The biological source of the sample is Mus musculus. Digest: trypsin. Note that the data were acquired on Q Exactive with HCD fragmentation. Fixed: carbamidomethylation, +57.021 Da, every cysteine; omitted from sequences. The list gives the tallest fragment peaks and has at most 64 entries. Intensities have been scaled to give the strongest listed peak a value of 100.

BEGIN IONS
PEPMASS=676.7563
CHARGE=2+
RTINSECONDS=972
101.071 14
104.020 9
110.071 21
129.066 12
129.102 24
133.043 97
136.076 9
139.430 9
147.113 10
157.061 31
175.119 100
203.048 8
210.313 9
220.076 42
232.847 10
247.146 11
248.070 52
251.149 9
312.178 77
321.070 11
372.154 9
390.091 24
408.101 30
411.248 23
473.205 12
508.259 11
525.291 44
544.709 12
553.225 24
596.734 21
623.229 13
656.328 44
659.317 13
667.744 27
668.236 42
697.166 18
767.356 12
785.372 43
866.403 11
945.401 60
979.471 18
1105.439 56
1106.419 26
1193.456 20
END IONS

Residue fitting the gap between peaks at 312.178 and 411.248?
Subtraction gives 99.070, which matches the residue mass of valine (V) (99.068).

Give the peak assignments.
110.071  imm(H)
133.043  a1
175.119  y1
220.076  a2
248.070  b2
312.178  y2
321.070  internal-CC
390.091  b3-18
408.101  b3
411.248  y3
473.205  y7(2+)
508.259  y4-17
525.291  y4
544.709  y8-17(2+)
553.225  y8(2+)
596.734  y9(2+)
656.328  y5
667.744  prec-18(2+)
668.236  prec-17(2+)
697.166  b5
767.356  y6-18
785.372  y6
945.401  y7
1105.439  y8

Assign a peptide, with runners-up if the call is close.
1) CSCCEMNVHR	99%